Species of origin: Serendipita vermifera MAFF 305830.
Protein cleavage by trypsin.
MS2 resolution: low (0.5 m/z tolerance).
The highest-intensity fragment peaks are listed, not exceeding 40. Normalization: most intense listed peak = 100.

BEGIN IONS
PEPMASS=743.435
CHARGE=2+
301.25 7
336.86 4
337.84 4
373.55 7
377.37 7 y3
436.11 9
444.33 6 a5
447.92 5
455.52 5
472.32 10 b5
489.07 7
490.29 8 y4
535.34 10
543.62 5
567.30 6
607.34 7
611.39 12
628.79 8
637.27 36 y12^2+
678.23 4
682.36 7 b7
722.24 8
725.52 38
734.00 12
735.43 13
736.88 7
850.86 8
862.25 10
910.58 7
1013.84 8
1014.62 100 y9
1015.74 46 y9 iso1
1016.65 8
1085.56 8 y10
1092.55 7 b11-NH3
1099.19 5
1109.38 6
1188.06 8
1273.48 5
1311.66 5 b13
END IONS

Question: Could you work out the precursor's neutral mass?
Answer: 1484.855 Da; that is (m/z − 1.00728) times 2.

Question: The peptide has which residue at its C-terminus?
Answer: Arginine (R)

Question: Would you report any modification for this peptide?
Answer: No, none.

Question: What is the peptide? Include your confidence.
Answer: LVSTAPLSNLITTR (confidence 0.99)

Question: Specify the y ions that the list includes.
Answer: y3, y4, y9, y10 and y12.

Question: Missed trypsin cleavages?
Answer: It has none.

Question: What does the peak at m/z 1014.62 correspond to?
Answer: m/z 1014.62 is due to y9, that is, the last 9 residues (PLSNLITTR), charge 1+.